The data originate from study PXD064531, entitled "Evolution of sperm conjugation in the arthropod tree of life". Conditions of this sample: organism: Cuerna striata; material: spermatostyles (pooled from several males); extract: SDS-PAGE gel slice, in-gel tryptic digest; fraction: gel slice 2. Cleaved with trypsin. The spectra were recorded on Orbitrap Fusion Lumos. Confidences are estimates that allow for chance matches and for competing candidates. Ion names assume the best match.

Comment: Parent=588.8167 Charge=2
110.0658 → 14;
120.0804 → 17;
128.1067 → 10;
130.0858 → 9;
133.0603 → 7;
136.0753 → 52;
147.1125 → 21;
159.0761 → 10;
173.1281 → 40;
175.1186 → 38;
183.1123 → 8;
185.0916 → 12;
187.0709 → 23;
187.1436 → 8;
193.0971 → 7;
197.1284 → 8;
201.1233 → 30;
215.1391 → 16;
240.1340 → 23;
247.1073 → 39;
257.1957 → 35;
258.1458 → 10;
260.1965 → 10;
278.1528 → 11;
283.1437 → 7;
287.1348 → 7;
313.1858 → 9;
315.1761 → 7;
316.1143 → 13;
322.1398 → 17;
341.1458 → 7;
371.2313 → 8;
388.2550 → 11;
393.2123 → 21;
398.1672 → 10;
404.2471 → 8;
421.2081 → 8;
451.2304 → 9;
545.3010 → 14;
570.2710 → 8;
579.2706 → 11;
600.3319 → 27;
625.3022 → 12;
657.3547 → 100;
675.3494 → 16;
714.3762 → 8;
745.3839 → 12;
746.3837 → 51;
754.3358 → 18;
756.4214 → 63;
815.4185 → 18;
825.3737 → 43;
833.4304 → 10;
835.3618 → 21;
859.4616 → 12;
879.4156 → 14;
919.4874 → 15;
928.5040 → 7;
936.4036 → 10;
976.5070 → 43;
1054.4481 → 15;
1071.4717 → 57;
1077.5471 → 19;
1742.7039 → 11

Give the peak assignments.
[(657.3547, "y6"), (756.4214, "y7"), (136.0753, "imm(Y)"), (976.5070, "y9"), (173.1281, "a2"), (201.1233, "b2"), (600.3319, "y5"), (240.1340, "b3-18"), (393.2123, "a4"), (147.1125, "y1"), (1077.5471, "y10"), (322.1398, "int. TGY"), (919.4874, "y8"), (388.2550, "y3"), (260.1965, "y2"), (258.1458, "b3"), (159.0761, "int. TG"), (398.1672, "int. GPDQ"), (130.0858, "y1-17"), (183.1123, "b2-18"), (421.2081, "b4"), (371.2313, "y3-17"), (341.1458, "int. PDQ")]

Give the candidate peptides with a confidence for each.
VTGYVGPDQLK (very strong, 99%)

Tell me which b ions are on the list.
b2, b3 and b4.

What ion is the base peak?
At m/z 657.3547: y6, corresponding to the last 6 residues (GPDQLK), charge 1+.